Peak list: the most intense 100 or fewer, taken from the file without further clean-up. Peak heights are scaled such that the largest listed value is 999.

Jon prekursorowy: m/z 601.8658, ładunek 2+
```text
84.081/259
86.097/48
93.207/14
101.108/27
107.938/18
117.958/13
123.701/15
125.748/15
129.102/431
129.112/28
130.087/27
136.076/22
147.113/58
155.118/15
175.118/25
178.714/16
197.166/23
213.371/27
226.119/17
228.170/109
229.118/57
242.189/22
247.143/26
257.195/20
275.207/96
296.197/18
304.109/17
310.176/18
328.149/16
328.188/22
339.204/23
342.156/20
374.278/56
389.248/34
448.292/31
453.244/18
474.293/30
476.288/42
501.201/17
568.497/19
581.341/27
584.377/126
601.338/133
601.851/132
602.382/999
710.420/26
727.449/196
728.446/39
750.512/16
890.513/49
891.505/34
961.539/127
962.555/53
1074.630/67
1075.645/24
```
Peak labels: 147.113: y1; 275.207: y2; 389.248: y3; 727.449: y6; 890.513: y7; 961.539: y8; 1074.630: y9; 242.189: b2; 476.288: b4; 129.102: y1-H2O; 130.087: y1-NH3; 257.195: y2-H2O; 710.420: y6-NH3; 296.197: b3-NH3; 101.108: a1; 448.292: a4; 339.204: PIQ internal; 453.244: PIQN internal; 581.341: PIQNK internal; 84.081: Imm-K-NH3; 86.097: Imm-L/I; 136.076: Imm-Y; 728.446: y6 M+1
Leading candidate: KLAYPIQNKK
ID confidence: almost certain, 99%
Close rivals: none found
Molecular formula: C56H95N15O14
Monoisotopic mass: 1201.7183 Da
Precursor mass error: -1.0 ppm
Bond coverage: 7 of 9
Residues whose order the peaks leave open: P5-Q7

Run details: The sample analysed here came from Maribacter sp. MAR_2009_72. Recorded for this sample: strain: MAR_2009_72 (DSM 29384); material: cells; medium: HaHa_100V with 0.3 g/L casamino acids; treatment: galactose; dose: 2 g/L; time: harvest at OD600 0.25. Peptides were produced with trypsin as the protease. Spectra were acquired by HCD fragmentation; the instrument was Q Exactive HF.